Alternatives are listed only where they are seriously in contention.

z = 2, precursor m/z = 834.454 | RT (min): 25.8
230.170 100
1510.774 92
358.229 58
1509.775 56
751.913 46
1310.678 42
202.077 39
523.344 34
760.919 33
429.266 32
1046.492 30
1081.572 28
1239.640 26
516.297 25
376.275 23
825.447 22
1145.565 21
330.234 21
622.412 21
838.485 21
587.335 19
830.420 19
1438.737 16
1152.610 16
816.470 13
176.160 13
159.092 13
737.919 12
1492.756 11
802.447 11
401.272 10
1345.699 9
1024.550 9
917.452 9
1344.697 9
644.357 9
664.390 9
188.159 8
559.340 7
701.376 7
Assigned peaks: {"230.170": "whole tag", "330.234": "a1", "358.229": "b1", "401.272": "a2", "429.266": "b2", "516.297": "b3", "523.344": "y2", "559.340": "a4", "587.335": "b4", "622.412": "y3", "644.357": "b5", "701.376": "b6", "751.913": "b11++", "825.447": "p-H2O++", "830.420": "b7", "838.485": "y5", "917.452": "b8", "1024.550": "y7", "1046.492": "b9", "1081.572": "y8", "1145.565": "b10", "1152.610": "y9", "1239.640": "y10", "1310.678": "y11"}
Sequences that fit:
1. [TMT6plex]-QASAGGESEVK[TMT6plex]F: secure
Molecular formula: C67[13C]8H120N16[15N]2O24 | Intensity explained: 63%

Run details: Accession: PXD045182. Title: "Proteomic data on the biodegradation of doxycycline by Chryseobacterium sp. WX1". Derived from Chryseobacterium sp. P567. The sample: strain: WX1; material: cells; time: 24 h; medium: doxycycline degradation medium. Enzyme used for proteolysis: trypsin. The instrument in this experiment was Orbitrap Exploris 480; ions were fragmented by HCD.